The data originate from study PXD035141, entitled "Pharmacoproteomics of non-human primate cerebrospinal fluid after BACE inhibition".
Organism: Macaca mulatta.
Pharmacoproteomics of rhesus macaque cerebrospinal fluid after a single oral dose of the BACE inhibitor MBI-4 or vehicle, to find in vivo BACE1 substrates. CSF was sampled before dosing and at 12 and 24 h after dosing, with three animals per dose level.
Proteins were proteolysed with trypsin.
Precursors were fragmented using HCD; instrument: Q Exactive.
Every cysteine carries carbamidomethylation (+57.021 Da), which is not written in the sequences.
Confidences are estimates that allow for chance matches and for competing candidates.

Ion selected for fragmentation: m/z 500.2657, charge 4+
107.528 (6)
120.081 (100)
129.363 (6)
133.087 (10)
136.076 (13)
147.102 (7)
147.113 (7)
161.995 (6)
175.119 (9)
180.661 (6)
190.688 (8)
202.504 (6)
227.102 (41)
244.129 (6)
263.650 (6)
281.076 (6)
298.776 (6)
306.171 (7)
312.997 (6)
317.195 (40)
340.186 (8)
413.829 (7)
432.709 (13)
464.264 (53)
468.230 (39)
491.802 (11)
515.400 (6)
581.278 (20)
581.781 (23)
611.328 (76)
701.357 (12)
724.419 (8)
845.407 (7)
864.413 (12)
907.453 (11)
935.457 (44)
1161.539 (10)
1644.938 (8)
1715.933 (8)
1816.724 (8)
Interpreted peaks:
175.119,y1
317.195,y3
464.264,y4
611.328,y5
306.171,y5^2
724.419,y6
701.357,b5
864.413,b6
432.709,b6^2
935.457,b7
468.230,b7^2
1161.539,b9
581.278,b9^2
907.453,a7
227.102,PE internal
340.186,PEL internal
120.081,F immonium
136.076,Y immonium
581.781,b9^2 M+1
Candidate sequences:
1. RHPYFYAPELLFFAAR, 0.99
Modifications: none
Molecular formula: C99H136N24O21
Monoisotopic mass: 1997.0312 Da
Precursor mass error: +1.3 ppm
Order not fixed by the main ion series: R1-F5, P8-E9